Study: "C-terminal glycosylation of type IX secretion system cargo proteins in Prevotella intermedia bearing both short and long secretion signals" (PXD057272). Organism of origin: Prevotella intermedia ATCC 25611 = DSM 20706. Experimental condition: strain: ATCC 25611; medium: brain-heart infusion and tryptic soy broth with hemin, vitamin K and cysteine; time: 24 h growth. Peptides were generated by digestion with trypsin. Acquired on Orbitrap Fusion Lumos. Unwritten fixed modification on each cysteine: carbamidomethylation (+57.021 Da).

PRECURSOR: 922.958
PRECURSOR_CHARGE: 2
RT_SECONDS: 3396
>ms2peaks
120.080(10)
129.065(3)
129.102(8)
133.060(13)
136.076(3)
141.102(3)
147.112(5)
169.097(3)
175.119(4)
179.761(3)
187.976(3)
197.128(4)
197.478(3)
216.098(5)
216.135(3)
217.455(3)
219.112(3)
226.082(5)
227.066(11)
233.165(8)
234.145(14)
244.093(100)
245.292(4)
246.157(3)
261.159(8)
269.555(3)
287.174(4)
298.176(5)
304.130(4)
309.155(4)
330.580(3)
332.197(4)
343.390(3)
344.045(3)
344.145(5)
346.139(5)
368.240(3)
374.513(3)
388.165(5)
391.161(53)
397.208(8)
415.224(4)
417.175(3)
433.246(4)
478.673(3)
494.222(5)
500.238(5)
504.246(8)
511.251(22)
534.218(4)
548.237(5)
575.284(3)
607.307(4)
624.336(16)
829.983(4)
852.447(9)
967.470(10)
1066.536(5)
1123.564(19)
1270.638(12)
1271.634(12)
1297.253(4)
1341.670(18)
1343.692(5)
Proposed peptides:
- DQFIAFGVDDIINYSK [almost certain, 99%]
Monoisotopic mass: 1843.8992 Da; Share of listed intensity explained: 74%; Bond coverage: 13 of 15; Precursor neutral mass: 1843.901 Da; Order not shown by the fragments: D1-Q2, D10-I11
Matched peaks: Imm-F at 120.080, y1-H2O at 129.102, Imm-Y at 136.076, y1 at 147.112, a2 at 216.098, y2-H2O at 216.135, AF internal at 219.112, b2-H2O at 226.082, b2-NH3 at 227.066, FI-CO internal at 233.165, y2 at 234.145, b2 at 244.093, FI internal at 261.159, FIA internal at 332.197, DDI internal at 344.145, b3 at 391.161, y3 at 397.208, y4-NH3 at 494.222, b4 at 504.246, y4 at 511.251, b5 at 575.284, y5-NH3 at 607.307, y5 at 624.336, y7 at 852.447, y8 at 967.470, y9 at 1066.536, y10 at 1123.564, y11 at 1270.638, y11 isotope at 1271.634, y12 at 1341.670